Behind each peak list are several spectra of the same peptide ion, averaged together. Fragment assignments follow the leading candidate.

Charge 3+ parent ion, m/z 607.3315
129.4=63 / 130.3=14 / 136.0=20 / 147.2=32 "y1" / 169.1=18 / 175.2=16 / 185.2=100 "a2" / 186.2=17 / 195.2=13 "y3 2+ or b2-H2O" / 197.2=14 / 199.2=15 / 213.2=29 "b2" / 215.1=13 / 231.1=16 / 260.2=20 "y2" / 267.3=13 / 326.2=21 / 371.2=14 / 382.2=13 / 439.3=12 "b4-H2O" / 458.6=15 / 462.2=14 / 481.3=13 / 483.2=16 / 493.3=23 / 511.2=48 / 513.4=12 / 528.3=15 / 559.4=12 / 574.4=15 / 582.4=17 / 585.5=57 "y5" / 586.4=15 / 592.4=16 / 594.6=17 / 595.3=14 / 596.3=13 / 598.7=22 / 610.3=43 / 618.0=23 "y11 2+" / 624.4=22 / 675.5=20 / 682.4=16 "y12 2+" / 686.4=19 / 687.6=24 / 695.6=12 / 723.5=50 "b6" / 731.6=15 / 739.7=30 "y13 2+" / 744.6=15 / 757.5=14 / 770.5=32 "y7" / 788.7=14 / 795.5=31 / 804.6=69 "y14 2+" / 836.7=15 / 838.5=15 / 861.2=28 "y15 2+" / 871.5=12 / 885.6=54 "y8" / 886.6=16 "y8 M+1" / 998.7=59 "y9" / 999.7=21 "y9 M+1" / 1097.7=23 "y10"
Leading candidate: VIEDEHVIN[+0.9840]GKPVEIK 99%

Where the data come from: The sample analysed here came from Zea mays. Frag. method: HCD. Fragment m/z values are accurate only to about 0.5.